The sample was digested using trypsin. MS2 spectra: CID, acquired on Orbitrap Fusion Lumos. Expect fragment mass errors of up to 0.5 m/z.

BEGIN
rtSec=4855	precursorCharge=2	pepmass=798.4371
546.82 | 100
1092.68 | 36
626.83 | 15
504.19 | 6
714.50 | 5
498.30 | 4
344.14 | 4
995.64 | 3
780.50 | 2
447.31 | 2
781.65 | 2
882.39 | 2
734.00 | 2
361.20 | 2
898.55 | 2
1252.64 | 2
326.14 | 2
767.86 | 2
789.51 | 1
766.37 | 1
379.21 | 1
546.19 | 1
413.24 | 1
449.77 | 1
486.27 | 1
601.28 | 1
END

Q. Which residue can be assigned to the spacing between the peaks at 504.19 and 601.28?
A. Here the gap is 97.09, a match for proline (P) with its residue mass of 97.05.

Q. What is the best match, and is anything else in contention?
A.
1. [Acetyl]-STLC[Carbamidomethyl]PPPSPAVAK[TMT6plex], 99%

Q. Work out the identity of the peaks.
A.
y_9(2+)	546.82
y_9	1092.68
y_10(2+)	626.83
b_4	504.19
y_5	714.50
y_8(2+)	498.30
b_3	344.14
y_8	995.64
y_2	447.31
b_8	882.39
b_3-H2O	326.14
b_5	601.28

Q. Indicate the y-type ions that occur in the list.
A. y2, y5, y8, y9 and y10.

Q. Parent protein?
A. Guanine nucleotide exchange factor C9orf72 (C9orf72, Q96LT7), residues 2 to 14.

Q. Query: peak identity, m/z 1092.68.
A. Ion: y_9. m/z: 1092.68. Corresponds to the last 9 residues (PPPSPAVAK), charge 1+.

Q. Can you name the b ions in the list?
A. b3, b4, b5 and b8.